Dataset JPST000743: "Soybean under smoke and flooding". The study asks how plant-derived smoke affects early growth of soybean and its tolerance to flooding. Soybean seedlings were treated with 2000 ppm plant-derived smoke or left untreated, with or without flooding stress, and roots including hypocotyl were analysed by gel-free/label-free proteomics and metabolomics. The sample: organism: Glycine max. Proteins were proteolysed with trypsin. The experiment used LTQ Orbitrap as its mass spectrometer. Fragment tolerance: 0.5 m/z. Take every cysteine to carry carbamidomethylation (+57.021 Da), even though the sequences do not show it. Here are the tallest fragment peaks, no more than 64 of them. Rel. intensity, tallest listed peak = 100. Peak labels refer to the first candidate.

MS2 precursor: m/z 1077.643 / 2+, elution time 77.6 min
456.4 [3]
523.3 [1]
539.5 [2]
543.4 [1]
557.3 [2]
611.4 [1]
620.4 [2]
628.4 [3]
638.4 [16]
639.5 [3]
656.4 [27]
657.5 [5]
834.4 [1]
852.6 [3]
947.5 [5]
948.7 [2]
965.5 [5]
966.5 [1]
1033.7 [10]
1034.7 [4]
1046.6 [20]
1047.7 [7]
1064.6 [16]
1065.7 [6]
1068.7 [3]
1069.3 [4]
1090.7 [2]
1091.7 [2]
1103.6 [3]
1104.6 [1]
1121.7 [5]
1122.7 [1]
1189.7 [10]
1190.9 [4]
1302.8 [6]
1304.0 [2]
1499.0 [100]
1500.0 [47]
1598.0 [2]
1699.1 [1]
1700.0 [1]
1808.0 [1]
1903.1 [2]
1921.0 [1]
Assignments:
* 1033.7 = y9
* 1090.7 = y10 +G
* 1189.7 = y11 +V
* 1302.8 = y12 +L
* 1499.0 = y14 +PV
* 456.4 = b5
* 557.3 = b6 +T
* 656.4 = b7 +V
* 852.6 = b9 +PV
* 965.5 = b10 +L
* 1064.6 = b11 +V
* 1121.7 = b12 +G
* 1808.0 = b18
* 638.4 = b7-H2O
* 947.5 = b10-H2O
* 1046.6 = b11-H2O
* 1103.6 = b12-H2O
* 628.4 = a7
* 1068.7 = precursor-H2O++
* 639.5 = b7-H2O M+1
* 657.5 = b7 M+1
* 948.7 = b10-H2O M+1
* 966.5 = b10 M+1
* 1034.7 = y9 M+1
* 1065.7 = b11 M+1
* 1122.7 = b12 M+1
* 1190.9 = y11 M+1
* 1304.0 = y12 M+1
* 1500.0 = y14 M+1
Top candidate: ALGVDTVPVLVGPVTYLLLSK [90%]
Molecular formula: C102H172N22O28 | Matched intensity: 92% | Bonds covered: 8 of 20